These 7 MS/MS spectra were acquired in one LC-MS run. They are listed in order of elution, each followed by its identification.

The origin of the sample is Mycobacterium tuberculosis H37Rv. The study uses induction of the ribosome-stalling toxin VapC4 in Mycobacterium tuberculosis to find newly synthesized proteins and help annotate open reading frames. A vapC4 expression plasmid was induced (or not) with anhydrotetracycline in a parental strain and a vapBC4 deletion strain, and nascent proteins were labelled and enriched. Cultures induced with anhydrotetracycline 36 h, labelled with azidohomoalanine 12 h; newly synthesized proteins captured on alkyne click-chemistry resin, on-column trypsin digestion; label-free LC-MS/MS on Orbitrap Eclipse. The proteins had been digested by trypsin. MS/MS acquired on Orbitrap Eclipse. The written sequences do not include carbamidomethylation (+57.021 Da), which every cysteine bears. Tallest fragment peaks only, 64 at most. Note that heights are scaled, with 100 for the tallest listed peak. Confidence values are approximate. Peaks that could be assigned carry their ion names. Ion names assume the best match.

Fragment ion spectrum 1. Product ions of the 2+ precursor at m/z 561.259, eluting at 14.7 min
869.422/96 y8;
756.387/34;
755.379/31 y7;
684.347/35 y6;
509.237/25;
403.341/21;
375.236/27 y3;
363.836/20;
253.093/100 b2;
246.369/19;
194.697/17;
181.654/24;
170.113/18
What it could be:
- DHNAGHDVTR, probability 0.90
Modifications: none
Order not shown by the fragments: D1-H2, G5-D7, V8-R10

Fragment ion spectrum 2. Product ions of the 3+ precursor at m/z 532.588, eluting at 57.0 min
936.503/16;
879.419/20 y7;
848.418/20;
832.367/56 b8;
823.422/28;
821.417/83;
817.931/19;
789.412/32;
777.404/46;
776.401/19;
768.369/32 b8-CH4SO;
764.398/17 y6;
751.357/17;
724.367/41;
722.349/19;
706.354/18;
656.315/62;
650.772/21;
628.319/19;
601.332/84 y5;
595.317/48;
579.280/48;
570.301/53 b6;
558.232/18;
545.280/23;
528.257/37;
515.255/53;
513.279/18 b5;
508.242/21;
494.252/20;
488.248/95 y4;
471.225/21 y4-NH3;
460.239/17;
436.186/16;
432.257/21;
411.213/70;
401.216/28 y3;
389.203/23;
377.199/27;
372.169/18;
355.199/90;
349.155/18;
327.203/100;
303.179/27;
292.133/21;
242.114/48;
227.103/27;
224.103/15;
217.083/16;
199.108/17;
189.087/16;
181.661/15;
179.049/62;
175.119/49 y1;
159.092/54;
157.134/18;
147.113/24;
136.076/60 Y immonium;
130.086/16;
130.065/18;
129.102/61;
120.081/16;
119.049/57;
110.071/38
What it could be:
- RGELGGM(ox)DYLSPER, probability 0.99
Modifications: oxidation on M7
Order not shown by the fragments: R1-G5, P12-E13
Likely co-fragmented peptide: AYHAMSSTHEANTM(ox)AMMAR (4+, m/z 532.48): b3 372.169, y3 377.199, y4 508.242, y5 579.280

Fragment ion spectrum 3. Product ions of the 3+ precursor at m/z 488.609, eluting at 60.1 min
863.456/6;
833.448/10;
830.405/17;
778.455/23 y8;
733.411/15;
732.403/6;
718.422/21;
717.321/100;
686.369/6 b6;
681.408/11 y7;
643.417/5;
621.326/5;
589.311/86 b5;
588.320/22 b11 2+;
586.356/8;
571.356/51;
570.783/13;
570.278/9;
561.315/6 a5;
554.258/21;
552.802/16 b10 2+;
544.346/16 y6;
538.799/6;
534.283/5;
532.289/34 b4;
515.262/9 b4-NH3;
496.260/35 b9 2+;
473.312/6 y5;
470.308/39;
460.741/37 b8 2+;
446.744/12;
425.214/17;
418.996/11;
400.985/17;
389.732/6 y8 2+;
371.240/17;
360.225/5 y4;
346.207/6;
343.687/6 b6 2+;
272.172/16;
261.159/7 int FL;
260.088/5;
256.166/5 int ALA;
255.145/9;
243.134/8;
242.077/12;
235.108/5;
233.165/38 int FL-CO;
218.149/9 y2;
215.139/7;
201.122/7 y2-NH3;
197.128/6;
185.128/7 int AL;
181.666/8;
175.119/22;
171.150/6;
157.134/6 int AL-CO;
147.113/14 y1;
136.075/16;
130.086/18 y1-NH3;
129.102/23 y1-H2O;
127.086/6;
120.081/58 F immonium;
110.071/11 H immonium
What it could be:
- RFLDGPPHALAAAK, probability 0.99
Modifications: none
Order not shown by the fragments: R1-D4

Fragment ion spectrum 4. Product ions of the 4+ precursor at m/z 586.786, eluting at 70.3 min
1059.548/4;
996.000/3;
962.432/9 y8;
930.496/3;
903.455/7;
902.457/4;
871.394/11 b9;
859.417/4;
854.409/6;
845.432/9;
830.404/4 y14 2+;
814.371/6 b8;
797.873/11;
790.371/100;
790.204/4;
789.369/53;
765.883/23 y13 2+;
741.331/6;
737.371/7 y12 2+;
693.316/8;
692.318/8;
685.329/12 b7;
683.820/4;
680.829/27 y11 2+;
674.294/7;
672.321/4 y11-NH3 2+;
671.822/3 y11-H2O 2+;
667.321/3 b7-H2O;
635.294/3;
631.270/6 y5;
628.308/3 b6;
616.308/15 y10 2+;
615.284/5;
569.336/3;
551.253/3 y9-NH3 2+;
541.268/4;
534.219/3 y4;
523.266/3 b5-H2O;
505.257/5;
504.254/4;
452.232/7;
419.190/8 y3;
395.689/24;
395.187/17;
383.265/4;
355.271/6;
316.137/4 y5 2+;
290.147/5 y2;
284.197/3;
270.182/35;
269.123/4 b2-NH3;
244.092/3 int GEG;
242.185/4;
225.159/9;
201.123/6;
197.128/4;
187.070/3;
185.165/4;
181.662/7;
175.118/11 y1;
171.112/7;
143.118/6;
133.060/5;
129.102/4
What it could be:
- ERPASSGEGLELRPFSPDEDR, probability 0.99
Modifications: none
Order not shown by the fragments: E1-S6, L12-R13, P14-S16
Likely co-fragmented peptide: LGVLPGMGGSQR (2+, m/z 586.32): b2 171.112, b3 270.182, b4 383.265, y5 504.254, y6 635.294, y7 692.318, y8 789.369, y9 902.457

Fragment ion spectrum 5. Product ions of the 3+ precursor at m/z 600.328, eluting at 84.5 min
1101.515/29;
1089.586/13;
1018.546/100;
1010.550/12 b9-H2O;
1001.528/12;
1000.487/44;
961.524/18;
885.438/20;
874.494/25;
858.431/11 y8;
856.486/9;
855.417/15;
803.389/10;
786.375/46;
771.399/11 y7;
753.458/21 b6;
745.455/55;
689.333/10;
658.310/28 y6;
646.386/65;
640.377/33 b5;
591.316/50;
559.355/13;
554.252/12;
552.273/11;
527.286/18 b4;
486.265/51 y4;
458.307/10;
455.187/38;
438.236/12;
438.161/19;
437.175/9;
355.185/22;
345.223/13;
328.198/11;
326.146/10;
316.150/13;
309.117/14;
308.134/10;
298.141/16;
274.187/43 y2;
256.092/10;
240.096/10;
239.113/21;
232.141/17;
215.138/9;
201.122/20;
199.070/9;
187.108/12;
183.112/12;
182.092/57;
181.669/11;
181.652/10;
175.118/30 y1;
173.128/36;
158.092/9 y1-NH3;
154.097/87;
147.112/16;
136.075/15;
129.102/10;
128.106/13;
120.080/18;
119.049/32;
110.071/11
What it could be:
- RIEQLLSTSLGDPDVR, probability 0.99
Modifications: none
Order not shown by the fragments: R1-Q4, S7-T8, G11-D12, P13-D14

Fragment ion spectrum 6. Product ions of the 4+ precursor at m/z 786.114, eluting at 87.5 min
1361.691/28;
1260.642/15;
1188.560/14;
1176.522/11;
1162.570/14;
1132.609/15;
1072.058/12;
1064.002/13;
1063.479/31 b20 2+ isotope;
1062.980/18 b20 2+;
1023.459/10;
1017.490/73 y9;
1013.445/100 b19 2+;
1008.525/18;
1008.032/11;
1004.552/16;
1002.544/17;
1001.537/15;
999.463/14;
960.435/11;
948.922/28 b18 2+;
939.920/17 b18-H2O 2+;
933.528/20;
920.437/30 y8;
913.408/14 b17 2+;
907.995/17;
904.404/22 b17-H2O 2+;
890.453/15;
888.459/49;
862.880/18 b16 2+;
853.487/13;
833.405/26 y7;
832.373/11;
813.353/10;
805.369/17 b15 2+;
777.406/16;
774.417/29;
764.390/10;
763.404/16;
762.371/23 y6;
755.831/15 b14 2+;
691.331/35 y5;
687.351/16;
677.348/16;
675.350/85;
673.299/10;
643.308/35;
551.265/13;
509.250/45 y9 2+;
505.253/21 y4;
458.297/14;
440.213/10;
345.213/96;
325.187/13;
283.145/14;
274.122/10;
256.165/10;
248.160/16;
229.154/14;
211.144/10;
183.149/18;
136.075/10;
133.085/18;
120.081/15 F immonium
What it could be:
- ASTEVEHFAGSQHEVDTAEVPSAAWGWSR, probability 0.90
Modifications: none
Order not shown by the fragments: A1-E14, G26-R29
Likely co-fragmented peptide: AAICEQGTFGGTCLNVGCIPTK (3+, m/z 785.37): y2 248.160, b3 256.165, y3 345.213, y4 458.297, b6 673.299, y6 675.350, y7 774.417, y8 888.459

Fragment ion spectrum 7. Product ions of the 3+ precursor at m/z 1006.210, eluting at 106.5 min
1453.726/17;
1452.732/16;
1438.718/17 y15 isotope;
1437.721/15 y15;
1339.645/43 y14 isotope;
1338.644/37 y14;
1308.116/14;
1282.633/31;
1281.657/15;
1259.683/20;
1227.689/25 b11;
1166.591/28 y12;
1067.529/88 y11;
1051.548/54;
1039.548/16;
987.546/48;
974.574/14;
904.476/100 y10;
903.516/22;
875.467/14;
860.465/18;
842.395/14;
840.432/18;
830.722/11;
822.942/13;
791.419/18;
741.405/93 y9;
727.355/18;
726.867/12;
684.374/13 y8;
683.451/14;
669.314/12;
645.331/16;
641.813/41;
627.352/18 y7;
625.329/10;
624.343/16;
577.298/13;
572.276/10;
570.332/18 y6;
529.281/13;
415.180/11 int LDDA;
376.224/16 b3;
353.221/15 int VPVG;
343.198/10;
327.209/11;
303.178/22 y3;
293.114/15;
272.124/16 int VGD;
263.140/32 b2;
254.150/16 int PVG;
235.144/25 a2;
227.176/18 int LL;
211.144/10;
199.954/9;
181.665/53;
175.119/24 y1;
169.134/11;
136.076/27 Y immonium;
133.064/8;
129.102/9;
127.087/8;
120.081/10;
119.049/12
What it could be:
- VYLLDDALKPVPVGVVGDVYYGGGPAVGAR, probability 0.90
Modifications: none
Order not shown by the fragments: V1-Y2, L4-V11, P12-V15, G17-D18, P25-V27, G28-A29